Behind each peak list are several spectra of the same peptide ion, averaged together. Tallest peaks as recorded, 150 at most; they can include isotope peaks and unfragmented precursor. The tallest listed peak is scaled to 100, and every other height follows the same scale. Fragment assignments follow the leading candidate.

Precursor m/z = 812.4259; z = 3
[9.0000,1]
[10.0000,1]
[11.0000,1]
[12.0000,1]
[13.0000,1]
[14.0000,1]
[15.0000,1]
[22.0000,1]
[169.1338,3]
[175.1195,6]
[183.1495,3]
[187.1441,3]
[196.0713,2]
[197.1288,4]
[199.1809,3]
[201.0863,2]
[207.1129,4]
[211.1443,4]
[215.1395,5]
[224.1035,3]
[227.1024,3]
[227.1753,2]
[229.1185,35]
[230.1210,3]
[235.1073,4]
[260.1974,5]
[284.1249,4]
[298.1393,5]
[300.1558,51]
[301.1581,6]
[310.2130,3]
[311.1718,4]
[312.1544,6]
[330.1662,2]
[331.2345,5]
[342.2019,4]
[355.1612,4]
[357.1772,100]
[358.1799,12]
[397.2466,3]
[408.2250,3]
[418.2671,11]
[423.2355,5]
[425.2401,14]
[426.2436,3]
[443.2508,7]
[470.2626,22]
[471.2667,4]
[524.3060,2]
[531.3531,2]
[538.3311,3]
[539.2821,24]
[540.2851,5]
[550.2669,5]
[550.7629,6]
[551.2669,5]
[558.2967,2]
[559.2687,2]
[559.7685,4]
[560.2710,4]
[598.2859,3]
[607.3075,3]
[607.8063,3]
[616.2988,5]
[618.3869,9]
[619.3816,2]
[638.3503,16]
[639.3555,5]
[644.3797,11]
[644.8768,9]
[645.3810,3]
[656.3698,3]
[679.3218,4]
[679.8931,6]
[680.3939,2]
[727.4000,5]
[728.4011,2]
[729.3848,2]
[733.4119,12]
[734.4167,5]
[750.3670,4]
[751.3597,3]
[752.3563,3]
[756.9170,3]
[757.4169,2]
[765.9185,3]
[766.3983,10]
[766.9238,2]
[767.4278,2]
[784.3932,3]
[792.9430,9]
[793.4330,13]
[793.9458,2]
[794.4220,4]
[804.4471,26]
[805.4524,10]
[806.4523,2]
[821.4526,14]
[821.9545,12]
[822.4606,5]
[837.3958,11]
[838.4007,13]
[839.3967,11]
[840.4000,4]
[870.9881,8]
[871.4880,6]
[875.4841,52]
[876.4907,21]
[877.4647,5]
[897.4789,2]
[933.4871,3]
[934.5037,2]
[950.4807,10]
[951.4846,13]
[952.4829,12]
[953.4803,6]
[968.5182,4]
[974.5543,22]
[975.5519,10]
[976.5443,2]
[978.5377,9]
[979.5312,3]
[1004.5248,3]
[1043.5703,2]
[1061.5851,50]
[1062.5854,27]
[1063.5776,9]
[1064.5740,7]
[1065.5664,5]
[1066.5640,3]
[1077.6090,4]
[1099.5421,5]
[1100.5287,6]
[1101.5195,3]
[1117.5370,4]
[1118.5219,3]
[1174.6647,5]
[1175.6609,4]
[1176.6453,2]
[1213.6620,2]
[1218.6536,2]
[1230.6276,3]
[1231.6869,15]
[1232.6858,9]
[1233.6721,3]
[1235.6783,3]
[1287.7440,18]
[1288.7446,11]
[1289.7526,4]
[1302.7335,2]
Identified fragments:
260.1974,y2+
331.2345,y3+
418.2671,y4+
531.3531,y5+
618.3869,y6+
733.4119,y7+
804.4471,y8+
875.4841,y9+
974.5543,y10+
1061.5851,y11+
1174.6647,y12+
1231.6869,y13+
1302.7335,y14+
1043.5703,y11-H2O+
357.1772,int(VAAD)
358.1799,int(VAAD) iso1
619.3816,y6+ iso1
734.4167,y7+ iso1
805.4524,y8+ iso1
806.4523,y8+ iso2
876.4907,y9+ iso1
975.5519,y10+ iso1
976.5443,y10+ iso2
1062.5854,y11+ iso1
1063.5776,y11+ iso2
1064.5740,y11+ iso3
1175.6609,y12+ iso1
1176.6453,y12+ iso2
1232.6858,y13+ iso1
1233.6721,y13+ iso2
Proposed peptide: DVIRTM[+15.9949]AC[+57.0215]GIAGLSVAADSLSAIK 98%
Theoretical neutral mass: 2434.2560 Da | Bonds covered: 13 of 23 | Species: Escherichia coli | Order not fixed by the main ion series: D1-I10, I23-K24

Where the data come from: The sample derives from Escherichia coli. For these spectra the fragmentation method was HCD.